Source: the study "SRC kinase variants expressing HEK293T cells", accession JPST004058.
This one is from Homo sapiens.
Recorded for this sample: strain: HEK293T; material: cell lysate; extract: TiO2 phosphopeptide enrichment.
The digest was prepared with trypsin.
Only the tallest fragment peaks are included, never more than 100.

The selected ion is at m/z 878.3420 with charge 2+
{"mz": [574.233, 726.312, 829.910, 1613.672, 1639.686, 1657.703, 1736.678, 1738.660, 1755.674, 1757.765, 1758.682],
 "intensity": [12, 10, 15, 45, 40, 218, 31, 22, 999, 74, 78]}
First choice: ANTSGDFEKDDDAY(+79.97)K - 0.30; or ANTS(+79.97)GDFEKDDDAYK - 0.20; or ANT(+79.97)SGDFEKDDDAYK - 0.10; or none of these - 0.40
The site of the modification is ambiguous.
Precursor neutral mass: 1754.669 Da
Fragment assignments under the best match:
1755.674,parent